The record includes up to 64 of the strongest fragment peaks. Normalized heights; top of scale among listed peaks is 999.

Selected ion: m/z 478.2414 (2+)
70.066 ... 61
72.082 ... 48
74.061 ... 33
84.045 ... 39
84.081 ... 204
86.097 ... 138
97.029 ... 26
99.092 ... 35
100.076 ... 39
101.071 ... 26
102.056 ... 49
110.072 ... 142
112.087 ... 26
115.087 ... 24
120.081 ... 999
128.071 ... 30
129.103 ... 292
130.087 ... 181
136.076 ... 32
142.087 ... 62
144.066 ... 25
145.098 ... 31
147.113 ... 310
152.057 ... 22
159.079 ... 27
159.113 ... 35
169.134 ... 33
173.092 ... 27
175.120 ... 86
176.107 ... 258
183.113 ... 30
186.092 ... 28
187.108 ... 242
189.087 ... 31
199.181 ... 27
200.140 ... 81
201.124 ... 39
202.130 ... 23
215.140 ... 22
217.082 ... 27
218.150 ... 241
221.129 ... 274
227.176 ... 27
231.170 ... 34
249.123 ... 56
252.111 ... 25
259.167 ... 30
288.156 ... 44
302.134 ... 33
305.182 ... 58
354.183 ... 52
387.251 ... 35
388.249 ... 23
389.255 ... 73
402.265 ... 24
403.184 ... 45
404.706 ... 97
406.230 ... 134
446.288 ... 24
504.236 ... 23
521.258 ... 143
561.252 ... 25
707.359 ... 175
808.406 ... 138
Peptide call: FTK(cm)DTSAK, probability 75%; alternatively other, probability 25%
Precursor neutral mass: 954.468 Da
Ion assignments: 120.081 imm(F); 147.113 y(1); 129.103 y(1)-H2O; 221.129 a(2); 218.150 y(2); 84.081 imm(K-NH3); 130.087 y(1)-NH3; 707.359 y(6); 521.258 y(5); 808.406 y(7); 406.230 y(4); 404.706 y(7)++; 200.140 y(2)-H2O; 305.182 y(3); 249.123 b(2); 354.183 y(6)++; 403.184 int TK(cm)D; 288.156 y(3)-NH3; 201.124 y(2)-NH3; 302.134 int K(cm)D; 74.061 imm(T); 189.087 int TS; 217.082 int DT; 504.236 y(5)-NH3

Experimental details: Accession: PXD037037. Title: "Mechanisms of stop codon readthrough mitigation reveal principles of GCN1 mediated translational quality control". Organisms in this study: Caenorhabditis elegans and Homo sapiens. Peptides were produced with trypsin as the protease. Fragmentation was carried out by HCD, with Q Exactive HF as the instrument.